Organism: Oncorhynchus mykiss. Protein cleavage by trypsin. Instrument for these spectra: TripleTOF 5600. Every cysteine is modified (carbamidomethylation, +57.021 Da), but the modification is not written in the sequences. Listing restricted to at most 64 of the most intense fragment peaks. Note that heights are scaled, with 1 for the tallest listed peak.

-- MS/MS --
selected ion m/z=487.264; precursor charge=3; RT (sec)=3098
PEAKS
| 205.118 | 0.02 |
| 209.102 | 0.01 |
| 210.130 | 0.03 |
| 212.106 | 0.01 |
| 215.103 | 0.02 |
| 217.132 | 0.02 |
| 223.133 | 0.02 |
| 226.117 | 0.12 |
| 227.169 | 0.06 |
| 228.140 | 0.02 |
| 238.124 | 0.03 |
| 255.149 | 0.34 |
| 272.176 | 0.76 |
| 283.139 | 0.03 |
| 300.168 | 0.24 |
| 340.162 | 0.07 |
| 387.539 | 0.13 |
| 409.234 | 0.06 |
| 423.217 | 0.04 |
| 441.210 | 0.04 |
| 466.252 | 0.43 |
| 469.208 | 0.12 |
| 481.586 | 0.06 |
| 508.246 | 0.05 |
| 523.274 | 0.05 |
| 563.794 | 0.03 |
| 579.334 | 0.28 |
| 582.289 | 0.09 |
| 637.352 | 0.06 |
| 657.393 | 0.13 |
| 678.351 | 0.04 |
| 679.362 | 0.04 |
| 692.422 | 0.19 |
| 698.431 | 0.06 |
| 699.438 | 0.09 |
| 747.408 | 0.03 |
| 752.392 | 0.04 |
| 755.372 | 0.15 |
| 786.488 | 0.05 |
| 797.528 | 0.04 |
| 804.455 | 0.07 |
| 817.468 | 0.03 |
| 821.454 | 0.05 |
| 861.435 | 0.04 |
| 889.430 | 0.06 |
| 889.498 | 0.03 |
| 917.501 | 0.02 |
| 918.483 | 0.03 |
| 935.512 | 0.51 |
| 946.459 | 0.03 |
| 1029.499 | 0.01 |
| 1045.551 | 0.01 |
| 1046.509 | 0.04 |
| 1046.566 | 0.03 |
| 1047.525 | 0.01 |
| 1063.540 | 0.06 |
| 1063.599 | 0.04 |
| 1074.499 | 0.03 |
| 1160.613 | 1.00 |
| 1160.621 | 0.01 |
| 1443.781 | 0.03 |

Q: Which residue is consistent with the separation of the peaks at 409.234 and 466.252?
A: The gap equals 57.018 and corresponds to glycine (G), which has a residue mass of 57.021.

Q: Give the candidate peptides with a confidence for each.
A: {"WLPQNELLGHPR": "secure, 99%"}

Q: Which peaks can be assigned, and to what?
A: 205.12: y3(2+) | 226.12: int(PQ) | 255.15: y2-17 | 272.18: y2 | 300.17: b2 | 340.16: int(PQN) | 409.23: y3 | 466.25: y4 | 481.59: parent-17(3+) | 508.25: b4-17 | 523.27: y9-18(2+) | 579.33: y5 | 582.29: int(PQNEL) | 637.35: y11(2+) | 692.42: y6 | 821.45: y7 | 917.50: y8-18 | 918.48: y8-17 | 935.51: y8 | 1045.55: y9-18 | 1160.62: y10

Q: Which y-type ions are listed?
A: y2, y3, y4, y5, y6, y7, y8, y10 and y11.

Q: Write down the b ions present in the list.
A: b2.

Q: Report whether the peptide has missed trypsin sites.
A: Zero.